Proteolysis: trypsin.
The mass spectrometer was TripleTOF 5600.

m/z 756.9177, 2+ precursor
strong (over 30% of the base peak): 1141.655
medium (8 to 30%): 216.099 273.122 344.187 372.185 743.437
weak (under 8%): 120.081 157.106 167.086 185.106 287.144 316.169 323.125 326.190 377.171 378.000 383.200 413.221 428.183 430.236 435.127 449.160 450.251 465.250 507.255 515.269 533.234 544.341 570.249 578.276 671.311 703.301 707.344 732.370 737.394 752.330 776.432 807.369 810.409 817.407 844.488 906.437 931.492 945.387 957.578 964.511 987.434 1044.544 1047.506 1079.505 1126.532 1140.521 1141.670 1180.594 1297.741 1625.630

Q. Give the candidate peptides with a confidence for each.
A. SQGVPSLTSLLPASR
Estimated probability: 99%

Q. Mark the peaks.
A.
b2 216.10
b3 273.12
b4 372.19
y4-NH3 413.22
y4 430.24
y7 743.44
y8 844.49
y9 957.58
y11 1141.66
y13 1297.74

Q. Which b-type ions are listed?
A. b2, b3 and b4.

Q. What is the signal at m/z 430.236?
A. Ion: y4. m/z: 430.236. Corresponds to the last 4 residues (PASR), charge 1+.

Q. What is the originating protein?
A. ER membrane protein complex subunit 7 homolog (At4g32130, Q8VY97), residues 188 to 202.

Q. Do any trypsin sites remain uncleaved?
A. No missed sites.